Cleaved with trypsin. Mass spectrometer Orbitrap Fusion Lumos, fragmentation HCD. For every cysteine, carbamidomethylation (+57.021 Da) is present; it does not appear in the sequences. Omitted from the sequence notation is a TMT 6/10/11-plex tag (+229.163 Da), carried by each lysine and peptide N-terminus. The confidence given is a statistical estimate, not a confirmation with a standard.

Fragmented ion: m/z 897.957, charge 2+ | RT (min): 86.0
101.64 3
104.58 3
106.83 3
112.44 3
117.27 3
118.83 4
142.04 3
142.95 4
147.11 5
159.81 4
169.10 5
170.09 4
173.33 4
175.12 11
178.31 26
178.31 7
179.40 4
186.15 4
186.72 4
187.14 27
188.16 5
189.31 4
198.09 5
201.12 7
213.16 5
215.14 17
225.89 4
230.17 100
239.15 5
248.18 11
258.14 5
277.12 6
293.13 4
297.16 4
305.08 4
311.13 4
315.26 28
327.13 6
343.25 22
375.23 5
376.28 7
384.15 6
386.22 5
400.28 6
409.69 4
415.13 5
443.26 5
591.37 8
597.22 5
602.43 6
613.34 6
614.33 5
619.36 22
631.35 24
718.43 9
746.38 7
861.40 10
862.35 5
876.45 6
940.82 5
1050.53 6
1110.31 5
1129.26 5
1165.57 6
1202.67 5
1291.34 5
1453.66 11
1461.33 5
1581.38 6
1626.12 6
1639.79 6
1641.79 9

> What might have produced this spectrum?
IFEVTDDDQQSLR
ID confidence: 99%

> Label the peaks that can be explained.
175.12 (y1); 230.17 (tag ion); 315.26 (a1); 343.25 (b1); 375.23 (y3); 591.37 (a3); 613.34 (y5-18); 614.33 (y5-17); 619.36 (b3); 631.35 (y5); 718.43 (b4); 746.38 (y6); 861.40 (y7)